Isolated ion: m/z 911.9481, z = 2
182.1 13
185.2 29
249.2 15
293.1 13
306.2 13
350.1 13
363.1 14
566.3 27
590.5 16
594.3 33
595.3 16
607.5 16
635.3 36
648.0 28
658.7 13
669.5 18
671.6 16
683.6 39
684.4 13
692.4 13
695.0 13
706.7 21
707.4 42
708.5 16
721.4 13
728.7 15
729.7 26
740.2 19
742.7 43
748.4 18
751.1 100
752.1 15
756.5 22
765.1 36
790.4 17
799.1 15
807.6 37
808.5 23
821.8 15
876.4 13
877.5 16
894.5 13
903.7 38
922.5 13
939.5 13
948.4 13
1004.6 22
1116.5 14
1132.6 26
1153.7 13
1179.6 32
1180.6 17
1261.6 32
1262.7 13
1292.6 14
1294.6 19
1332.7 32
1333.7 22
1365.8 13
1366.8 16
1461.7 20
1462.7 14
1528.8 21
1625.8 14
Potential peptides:
#1 LVEDHITNKEDAYIY (99%)
PTMs: none
Molecular formula: C82H123N19O28
Monoisotopic mass: 1821.8785 Da
Precursor error: +1.7 ppm
Explained intensity: 35%
Neutral mass: 1821.882 Da
Termini: one end was not made by the enzyme
Order not fixed by the main ion series: L1-D4, K9-E10
Ions assigned:
mz,ion
182.1,y1
185.2,a2
566.3,a5
590.5,b10^2+
594.3,b5
595.3,b5 13C
648.0,b11^2+
683.6,b12^2+ or y11^2+
707.4,b6
708.5,b6 13C
765.1,b13^2+
790.4,b7-H2O
808.5,b7
922.5,b8
1116.5,y9
1179.6,b10
1180.6,b10 13C
1294.6,b11
1365.8,b12
1366.8,y11
1528.8,b13

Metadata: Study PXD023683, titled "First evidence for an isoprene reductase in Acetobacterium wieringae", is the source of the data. An anaerobic enrichment culture dominated by Acetobacterium wieringae (with a minor Comamonas sp.) was grown on H2/bicarbonate with or without isoprene to find proteins involved in isoprene reduction to methylbutene. Label-free comparative metaproteomics of replicate cultures from both conditions was combined with metagenome-assembled genomes. Conditions of this sample: organism: enrichment culture (Acetobacterium wieringae and Comamonas sp.); material: cells; medium: H2/bicarbonate minimal medium; treatment: no isoprene; time: 10 days. Peptides were generated by digestion with trypsin. Acquisition: HCD on Orbitrap Fusion Lumos. Fragments were measured at unit resolution, so match them within 0.5 m/z.